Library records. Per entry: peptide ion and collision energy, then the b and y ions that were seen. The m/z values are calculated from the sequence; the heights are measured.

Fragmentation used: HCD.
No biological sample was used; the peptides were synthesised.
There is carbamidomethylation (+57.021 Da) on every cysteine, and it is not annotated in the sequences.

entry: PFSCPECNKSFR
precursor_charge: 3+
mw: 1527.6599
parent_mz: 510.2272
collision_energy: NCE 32
# M/Z  Height  label
175.1190  9  y1
245.1284  17  b2
269.1608  1  y4++
322.1874  6  y2
326.1823  1  y5++
332.1605  6  b3
406.1976  8  y6++
409.2194  25  y3
470.7189  5  y7++
492.1911  14  b4
519.2453  100  y8++
537.3143  11  y4
589.2439  1  b5
599.2606  35  y9++
642.7766  42  y10++
651.3573  16  y5
716.3109  34  y11++
718.2865  3  b6
811.3879  24  y6
940.4305  11  y7
1037.4833  76  y8
1197.5139  3  y9
1284.5460  1  y10

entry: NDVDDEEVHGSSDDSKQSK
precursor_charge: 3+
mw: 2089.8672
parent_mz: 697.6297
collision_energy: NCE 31
# M/Z  Height  label
230.0771  61  b2
234.1448  4  y2
329.1456  22  b3
362.2034  5  y3
577.3304  6  y5
588.2680  25  y11++
637.8022  12  y12++
702.3235  5  y13++
766.8448  13  y14++
807.3843  5  y7
824.3583  36  y15++
881.8718  100  y16++
931.4059  62  y17++
988.9194  7  y18++
1038.4698  18  y10
1175.5287  9  y11

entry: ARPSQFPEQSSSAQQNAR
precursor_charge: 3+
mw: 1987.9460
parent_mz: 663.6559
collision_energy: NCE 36
# M/Z  Height  label
175.1190  13  y1
228.1455  11  b2
246.1561  6  y2
344.1803  6  y6++
344.1823  6  b6++
360.1990  8  y3
392.7086  6  b7++
488.2576  18  y4
540.2889  34  b5
616.3162  22  y5
687.3533  100  y6
687.3573  100  b6
774.3853  34  y7
861.4173  30  y8
913.4526  28  b8
948.4493  47  y9
1041.5112  9  b9
1076.5079  11  y10
1205.5505  5  y11
1302.6033  5  y12
1302.6073  5  b12

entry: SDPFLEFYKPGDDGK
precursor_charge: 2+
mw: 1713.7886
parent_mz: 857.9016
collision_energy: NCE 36
# M/Z  Height  label
203.0663  3  b2
204.1343  13  y2
300.1190  15  b3
319.1612  11  y3
434.1881  4  y4
447.1874  9  b4
491.2096  7  y5
513.7482  1  y9++
560.2715  5  b5
588.2624  100  y6
634.8115  1  y11++
689.3141  4  b6
708.3457  3  y12++
716.3574  18  y7
756.8721  2  y13++
836.3825  1  b7
879.4207  10  y8
1026.4891  11  y9
1155.5317  9  y10
1268.6157  7  y11
1415.6842  3  y12
1512.7369  1  y13

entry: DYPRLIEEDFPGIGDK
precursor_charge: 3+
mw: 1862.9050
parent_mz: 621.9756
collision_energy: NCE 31
# M/Z  Height  label
147.1128  23  y1
262.1397  4  y2
279.0975  11  b2
293.6634  26  y6++
319.1612  28  y3
323.1714  2  b5++
367.1976  2  y7++
432.2453  7  y4
489.2667  22  y5
508.7560  1  b8++
532.2514  6  b4
586.3195  96  y6
645.3355  12  b5
733.3879  23  y7
744.8883  3  y13++
758.4196  12  b6
793.4147  100  y14++
848.4149  14  y8
887.4622  12  b7
977.4575  8  y9
1016.5048  13  b8
1106.5000  6  y10
1131.5317  33  b9
1278.6001  4  b10